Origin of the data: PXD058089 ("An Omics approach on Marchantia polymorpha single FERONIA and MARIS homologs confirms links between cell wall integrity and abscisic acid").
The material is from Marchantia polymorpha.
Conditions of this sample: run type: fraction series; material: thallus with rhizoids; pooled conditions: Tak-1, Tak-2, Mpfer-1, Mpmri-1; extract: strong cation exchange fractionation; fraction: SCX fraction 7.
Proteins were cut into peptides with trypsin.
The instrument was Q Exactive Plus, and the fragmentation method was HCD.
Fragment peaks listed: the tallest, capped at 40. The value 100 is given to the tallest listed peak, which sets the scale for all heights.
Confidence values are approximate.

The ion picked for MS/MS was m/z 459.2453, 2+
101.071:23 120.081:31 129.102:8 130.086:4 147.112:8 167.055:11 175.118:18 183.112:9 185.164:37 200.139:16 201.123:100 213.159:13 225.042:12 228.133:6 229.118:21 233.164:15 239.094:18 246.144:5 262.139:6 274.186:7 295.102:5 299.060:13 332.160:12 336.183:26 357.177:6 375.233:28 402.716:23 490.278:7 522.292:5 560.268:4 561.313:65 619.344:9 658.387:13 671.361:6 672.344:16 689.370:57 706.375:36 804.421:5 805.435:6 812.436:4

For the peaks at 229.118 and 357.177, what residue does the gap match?
Measured gap 128.059 versus residue mass 128.059: a match to glutamine (Q).

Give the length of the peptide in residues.
The peptide has 7 residues.

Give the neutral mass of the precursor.
(m/z − 1.00728) × 2 = 916.476 Da.

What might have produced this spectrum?
  DLQWTVR, probability 0.99

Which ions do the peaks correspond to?
201.12 a2, 561.31 y4, 689.37 y5, 375.23 y3, 336.18 y5-H2O^2+, 101.07 immonium Q, 229.12 b2, 175.12 y1, 672.34 y5-NH3, 274.19 y2, 357.18 b3, 671.36 y5-H2O